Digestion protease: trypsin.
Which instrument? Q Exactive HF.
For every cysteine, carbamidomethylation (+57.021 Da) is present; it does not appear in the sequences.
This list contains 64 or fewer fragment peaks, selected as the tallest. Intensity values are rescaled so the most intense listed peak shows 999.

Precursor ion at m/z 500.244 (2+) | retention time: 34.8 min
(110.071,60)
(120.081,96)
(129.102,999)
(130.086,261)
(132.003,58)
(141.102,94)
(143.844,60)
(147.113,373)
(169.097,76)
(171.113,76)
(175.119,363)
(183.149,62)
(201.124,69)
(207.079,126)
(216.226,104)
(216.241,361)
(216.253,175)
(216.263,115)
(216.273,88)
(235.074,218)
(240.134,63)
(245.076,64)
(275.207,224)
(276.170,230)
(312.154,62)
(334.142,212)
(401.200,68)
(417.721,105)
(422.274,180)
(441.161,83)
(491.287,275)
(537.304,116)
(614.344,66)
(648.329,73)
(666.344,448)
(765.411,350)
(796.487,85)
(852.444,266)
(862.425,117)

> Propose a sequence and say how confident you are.
M[Oxidation]SVEDFKK (99%)

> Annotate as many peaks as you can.
120.081 immonium F | 129.102 y1-H2O | 130.086 y1-NH3 | 147.113 y1 | 207.079 a2 | 235.074 b2 | 245.076 int ED | 275.207 y2 | 276.170 int FK | 334.142 b3 | 417.721 y7-H2O^2+ | 422.274 y3 | 537.304 y4 | 648.329 y5-H2O | 666.344 y5 | 765.411 y6 | 852.444 y7

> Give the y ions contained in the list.
y1, y2, y3, y4, y5, y6 and y7.

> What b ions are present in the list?
b2 and b3.